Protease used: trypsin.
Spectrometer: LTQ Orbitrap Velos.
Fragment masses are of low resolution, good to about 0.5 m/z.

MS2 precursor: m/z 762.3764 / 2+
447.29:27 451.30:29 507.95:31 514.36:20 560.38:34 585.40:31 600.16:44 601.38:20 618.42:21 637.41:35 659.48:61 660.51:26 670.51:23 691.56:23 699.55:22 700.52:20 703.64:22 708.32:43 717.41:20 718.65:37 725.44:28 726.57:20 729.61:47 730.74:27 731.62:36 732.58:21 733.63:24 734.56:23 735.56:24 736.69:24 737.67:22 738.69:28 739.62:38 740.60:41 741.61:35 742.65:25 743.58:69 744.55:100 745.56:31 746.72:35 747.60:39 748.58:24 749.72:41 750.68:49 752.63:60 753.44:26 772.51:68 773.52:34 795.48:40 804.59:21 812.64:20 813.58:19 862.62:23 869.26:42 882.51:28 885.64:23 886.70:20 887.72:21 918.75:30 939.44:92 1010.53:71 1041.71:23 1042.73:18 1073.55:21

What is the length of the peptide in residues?
14 residues long.

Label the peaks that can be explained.
451.30 y3, 637.41 y4, 708.32 y5, 795.48 y6, 882.51 y7, 939.44 y8, 1010.53 y9, 670.51 y12++, 514.36 b5, 585.40 b6, 1073.55 b11

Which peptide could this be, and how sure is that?
AITDIAGSSAWFER (confidence 99%)

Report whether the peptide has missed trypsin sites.
None.

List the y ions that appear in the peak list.
y3, y4, y5, y6, y7, y8, y9 and y12.